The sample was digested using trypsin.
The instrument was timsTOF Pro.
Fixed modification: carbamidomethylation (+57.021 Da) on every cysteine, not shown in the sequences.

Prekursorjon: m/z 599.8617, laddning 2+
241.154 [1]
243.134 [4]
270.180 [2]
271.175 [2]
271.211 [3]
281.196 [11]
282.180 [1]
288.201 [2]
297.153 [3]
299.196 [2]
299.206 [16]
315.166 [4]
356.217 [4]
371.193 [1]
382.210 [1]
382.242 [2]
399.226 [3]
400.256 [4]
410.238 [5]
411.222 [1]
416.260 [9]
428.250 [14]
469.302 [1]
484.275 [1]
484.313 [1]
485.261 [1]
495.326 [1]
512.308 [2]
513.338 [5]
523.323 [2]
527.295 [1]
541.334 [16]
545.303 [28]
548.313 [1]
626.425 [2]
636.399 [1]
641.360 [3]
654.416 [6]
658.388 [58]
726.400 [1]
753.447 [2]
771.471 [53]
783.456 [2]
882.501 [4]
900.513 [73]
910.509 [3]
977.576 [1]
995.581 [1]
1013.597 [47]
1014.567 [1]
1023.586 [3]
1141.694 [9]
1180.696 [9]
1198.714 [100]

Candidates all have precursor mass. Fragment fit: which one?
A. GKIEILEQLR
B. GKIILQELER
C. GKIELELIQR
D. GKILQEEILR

A, that is, GKIEILEQLR.

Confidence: very high
Peak assignments:
  243.134 IE internal
  271.175 b5(2+)
  271.211 a3
  281.196 b3-18
  282.180 b3-17
  288.201 y2
  299.206 b3
  356.217 IEI internal
  371.193 LEQ internal
  400.256 a4
  410.238 b4-18
  411.222 b4-17
  416.260 y3
  428.250 b4
  469.302 IEIL internal
  484.275 ILEQ internal
  484.313 KIEI internal
  485.261 EILE internal
  513.338 a5
  523.323 b5-18
  527.295 y4-18
  541.334 b5
  545.303 y4
  626.425 a6
  636.399 b6-18
  641.360 y5-17
  654.416 b6
  658.388 y5
  771.471 y6
  783.456 b7
  882.501 y7-18
  900.513 y7
  995.581 y8-18
  1013.597 y8
  1141.694 y9
  1198.714 precursor